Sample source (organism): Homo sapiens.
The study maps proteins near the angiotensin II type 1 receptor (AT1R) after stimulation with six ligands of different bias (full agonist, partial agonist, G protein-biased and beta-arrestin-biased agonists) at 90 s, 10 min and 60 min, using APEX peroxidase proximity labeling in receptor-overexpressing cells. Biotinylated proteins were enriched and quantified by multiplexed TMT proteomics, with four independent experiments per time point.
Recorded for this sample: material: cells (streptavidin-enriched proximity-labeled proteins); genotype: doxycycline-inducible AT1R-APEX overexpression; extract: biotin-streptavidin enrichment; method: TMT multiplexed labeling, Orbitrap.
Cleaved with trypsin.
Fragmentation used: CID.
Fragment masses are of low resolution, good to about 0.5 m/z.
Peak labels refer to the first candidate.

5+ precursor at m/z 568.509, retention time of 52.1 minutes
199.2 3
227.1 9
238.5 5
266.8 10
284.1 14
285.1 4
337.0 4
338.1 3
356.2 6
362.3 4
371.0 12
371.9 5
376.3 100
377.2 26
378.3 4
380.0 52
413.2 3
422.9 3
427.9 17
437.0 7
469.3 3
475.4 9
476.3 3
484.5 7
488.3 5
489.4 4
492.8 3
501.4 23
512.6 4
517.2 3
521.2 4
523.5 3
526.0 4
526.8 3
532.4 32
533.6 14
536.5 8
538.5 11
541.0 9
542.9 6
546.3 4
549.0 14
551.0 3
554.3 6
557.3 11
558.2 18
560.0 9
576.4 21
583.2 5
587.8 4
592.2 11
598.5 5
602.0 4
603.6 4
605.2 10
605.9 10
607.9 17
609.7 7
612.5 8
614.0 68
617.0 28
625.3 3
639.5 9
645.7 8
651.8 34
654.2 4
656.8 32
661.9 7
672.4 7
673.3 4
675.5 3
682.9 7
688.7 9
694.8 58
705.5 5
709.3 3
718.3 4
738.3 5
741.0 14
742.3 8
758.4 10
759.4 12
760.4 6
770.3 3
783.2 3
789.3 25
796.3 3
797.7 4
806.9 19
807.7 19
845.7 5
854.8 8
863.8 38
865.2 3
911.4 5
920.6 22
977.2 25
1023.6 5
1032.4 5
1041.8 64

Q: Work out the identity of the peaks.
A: {"376.3": "y1", "475.4": "y2", "532.4": "y3", "266.8": "y3^2", "758.4": "y5", "380.0": "y5^2", "656.8": "y15^3", "488.3": "b2", "672.4": "b4", "759.4": "b5", "694.8": "b10^2", "806.9": "b12^2", "863.8": "b13^2", "557.3": "a3 or y8^2", "377.2": "y1 M+1", "476.3": "y2 M+1", "673.3": "b4 M+1", "760.4": "b5 M+1"}

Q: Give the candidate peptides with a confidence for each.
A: [TMT6plex]-EEPSSIEDRDPQILLEPEGVK[TMT6plex]
Est. probability: 99%

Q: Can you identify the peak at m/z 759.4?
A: For m/z 759.4, the assignment is b5: the first 5 residues (EEPSS), charge 1+.